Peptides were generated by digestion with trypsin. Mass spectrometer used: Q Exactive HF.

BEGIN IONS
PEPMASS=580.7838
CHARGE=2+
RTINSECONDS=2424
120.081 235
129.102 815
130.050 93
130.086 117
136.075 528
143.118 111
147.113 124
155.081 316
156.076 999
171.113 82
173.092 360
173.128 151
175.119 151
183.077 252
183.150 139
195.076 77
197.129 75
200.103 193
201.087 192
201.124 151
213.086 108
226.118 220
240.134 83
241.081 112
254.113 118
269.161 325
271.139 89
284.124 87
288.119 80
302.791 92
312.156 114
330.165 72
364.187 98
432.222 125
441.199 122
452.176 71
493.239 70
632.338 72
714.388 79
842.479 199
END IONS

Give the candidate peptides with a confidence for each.
EAAQESLYIH (0.99)

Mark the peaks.
| m/z | ion |
|---|---|
| 136.075 | imm. Y |
| 156.076 | y1 |
| 173.092 | a2 |
| 183.077 | b2-H2O |
| 201.087 | b2 |
| 254.113 | b3-H2O |
| 269.161 | y2 |
| 271.139 | internal AAQ |
| 312.156 | internal ESL-H2O |
| 330.165 | internal ESL |
| 364.187 | internal SLY |
| 432.222 | y3 |
| 632.338 | y5 |

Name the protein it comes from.
ATPase inhibitor, mitochondrial (Aud_000448, A0A8H3S8R3, Aspergillus udagawae), residues 50 to 59; number of other genes with the same peptide: 1.